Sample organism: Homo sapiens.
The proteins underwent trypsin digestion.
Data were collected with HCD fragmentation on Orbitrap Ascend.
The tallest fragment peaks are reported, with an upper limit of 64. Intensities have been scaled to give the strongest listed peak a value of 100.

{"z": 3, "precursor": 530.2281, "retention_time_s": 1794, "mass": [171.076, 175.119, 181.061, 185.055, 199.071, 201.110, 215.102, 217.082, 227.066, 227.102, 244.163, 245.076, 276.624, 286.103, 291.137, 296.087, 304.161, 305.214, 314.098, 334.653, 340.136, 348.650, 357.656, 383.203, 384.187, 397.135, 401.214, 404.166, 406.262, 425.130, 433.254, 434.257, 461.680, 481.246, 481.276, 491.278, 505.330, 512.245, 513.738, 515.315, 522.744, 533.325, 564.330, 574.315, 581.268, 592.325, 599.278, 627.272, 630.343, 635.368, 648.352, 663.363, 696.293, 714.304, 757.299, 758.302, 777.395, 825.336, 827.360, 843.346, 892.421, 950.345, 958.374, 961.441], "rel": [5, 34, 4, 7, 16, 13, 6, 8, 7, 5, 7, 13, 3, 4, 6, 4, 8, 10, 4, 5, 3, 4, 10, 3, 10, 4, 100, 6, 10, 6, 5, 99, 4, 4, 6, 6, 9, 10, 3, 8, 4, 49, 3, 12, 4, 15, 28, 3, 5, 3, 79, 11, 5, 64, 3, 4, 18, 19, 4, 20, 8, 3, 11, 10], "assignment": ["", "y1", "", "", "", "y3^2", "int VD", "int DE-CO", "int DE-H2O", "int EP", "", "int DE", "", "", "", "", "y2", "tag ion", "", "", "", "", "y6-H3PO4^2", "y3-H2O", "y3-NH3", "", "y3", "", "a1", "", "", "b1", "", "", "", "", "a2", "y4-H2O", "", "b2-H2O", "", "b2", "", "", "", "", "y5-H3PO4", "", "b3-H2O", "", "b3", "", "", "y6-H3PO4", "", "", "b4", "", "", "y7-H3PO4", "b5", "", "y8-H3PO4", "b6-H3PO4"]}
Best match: [TMTpro]-EVDEDS[Phospho]EPER
P(correct): 0.99
Theoretical neutral mass: 1587.6626 Da | Precursor error: -0.1 ppm | Share of listed intensity explained: 76% | Cleavages seen: 8 of 9 | From protein: Ubiquitin carboxyl-terminal hydrolase 39 (USP39, Q53GS9) | Observed mass: 1587.662 Da